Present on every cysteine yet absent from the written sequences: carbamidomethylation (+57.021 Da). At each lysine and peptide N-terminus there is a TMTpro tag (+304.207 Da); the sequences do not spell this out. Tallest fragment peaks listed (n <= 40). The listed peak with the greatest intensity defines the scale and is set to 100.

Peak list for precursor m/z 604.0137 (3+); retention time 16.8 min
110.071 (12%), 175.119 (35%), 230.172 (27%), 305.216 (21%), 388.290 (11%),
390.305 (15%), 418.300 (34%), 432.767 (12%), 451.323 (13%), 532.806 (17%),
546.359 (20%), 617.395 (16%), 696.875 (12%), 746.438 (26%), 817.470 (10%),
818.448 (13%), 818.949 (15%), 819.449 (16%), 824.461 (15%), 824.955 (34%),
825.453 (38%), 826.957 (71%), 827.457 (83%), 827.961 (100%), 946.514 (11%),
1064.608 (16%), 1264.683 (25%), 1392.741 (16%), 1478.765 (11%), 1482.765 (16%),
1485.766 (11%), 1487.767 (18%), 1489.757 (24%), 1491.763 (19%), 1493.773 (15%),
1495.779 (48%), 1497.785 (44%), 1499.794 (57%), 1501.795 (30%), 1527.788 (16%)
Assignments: 175.119 y1; 418.300 b1; 746.438 b4; 1264.683 y8; 305.216 cleaved tag; 546.359 b2; 532.806 y6++; 819.449 int EEQK; 617.395 b3; 1064.608 y6; 1392.741 y9; 390.305 a1; 696.875 y9++; 432.767 y4++; 946.514 b6; 817.470 b5
Peptide: LQAEAEEQKR
Confidence: 0.99
Modifications: only the fixed ones
Mass error: -2.7 ppm
Bonds covered: 7 of 9
Protein match: LIM domain only protein 7 (LMO7, Q8WWI1)
Protein positions: 1363-1372
Organism: Homo sapiens

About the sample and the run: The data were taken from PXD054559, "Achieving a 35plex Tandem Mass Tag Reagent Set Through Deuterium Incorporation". Source species: Homo sapiens. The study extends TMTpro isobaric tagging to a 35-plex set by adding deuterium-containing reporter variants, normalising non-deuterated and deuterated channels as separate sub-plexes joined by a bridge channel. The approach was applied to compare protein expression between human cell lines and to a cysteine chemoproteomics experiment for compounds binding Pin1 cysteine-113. Sample conditions: material: cells. Digest: trypsin. The method of fragmentation was HCD.